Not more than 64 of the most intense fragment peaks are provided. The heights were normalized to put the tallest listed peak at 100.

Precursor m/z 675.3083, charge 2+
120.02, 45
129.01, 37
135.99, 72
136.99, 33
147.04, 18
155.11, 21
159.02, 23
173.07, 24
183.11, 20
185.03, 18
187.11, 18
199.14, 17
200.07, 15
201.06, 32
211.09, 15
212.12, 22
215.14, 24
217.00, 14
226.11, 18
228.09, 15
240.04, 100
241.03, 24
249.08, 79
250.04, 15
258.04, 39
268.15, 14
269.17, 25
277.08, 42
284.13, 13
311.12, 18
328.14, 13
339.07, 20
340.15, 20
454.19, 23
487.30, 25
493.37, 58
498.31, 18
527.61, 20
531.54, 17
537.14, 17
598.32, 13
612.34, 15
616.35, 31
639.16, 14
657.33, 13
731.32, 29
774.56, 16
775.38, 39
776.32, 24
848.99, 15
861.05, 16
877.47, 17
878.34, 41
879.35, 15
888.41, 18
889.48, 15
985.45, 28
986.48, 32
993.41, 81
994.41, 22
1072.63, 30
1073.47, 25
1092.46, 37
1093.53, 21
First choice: EQVDFDEFANK(+8)
Estimated confidence: secure, 99%
Molecular formula: C53[13C]6H84N12[15N]2O22
Theoretical neutral mass: 1348.6027 Da
Error: -0.5 ppm
Matched intensity: 36%
Cleavages seen: 8 of 10
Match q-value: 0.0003
Source protein: Medium-chain fatty acid ethyl ester synthase/esterase 2 (EHT1, P38295)
Taxon: Saccharomyces cerevisiae
Observed mass: 1348.602 Da
Order not shown by the fragments: E1-Q2, F8-A9
Matched peaks:
120.02, 45 <F immonium>
129.01, 37 <?>
135.99, 72 <?>
136.99, 33 <?>
147.04, 18 <?>
155.11, 21 <y1>
159.02, 23 <?>
173.07, 24 <?>
183.11, 20 <?>
185.03, 18 <?>
187.11, 18 <?>
199.14, 17 <?>
200.07, 15 <?>
201.06, 32 <?>
211.09, 15 <?>
212.12, 22 <?>
215.14, 24 <?>
217.00, 14 <?>
226.11, 18 <?>
228.09, 15 <?>
240.04, 100 <b2-H2O>
241.03, 24 <?>
249.08, 79 <?>
250.04, 15 <?>
258.04, 39 <b2>
268.15, 14 <?>
269.17, 25 <y2>
277.08, 42 <?>
284.13, 13 <?>
311.12, 18 <?>
328.14, 13 <?>
339.07, 20 <b3-H2O>
340.15, 20 <y3 or b3-NH3>
454.19, 23 <b4-H2O>
487.30, 25 <y4>
493.37, 58 <?>
498.31, 18 <?>
527.61, 20 <?>
531.54, 17 <?>
537.14, 17 <?>
598.32, 13 <y5-H2O>
612.34, 15 <?>
616.35, 31 <y5>
639.16, 14 <?>
657.33, 13 <?>
731.32, 29 <y6>
774.56, 16 <?>
775.38, 39 <?>
776.32, 24 <?>
848.99, 15 <?>
861.05, 16 <?>
877.47, 17 <?>
878.34, 41 <y7>
879.35, 15 <y7 13C>
888.41, 18 <?>
889.48, 15 <?>
985.45, 28 <?>
986.48, 32 <?>
993.41, 81 <y8>
994.41, 22 <y8 13C>
1072.63, 30 <?>
1073.47, 25 <?>
1092.46, 37 <y9>
1093.53, 21 <y9 13C>

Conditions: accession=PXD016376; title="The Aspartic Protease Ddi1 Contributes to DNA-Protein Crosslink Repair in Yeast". Derived from Saccharomyces cerevisiae. The study asks whether the conserved aspartic protease Ddi1 helps repair DNA-protein crosslinks in budding yeast. Chromatin from yeast lacking WSS1 and DDI1, complemented with either wild-type DDI1 or the protease-dead ddi1-D220A and treated with hydroxyurea, was compared by SILAC proteomics. Sample conditions: material: chromatin fraction. Proteins were proteolysed with trypsin. The fragmentation method was HCD, and the measurements were made on Orbitrap Fusion. Fragment m/z values are accurate only to about 0.5.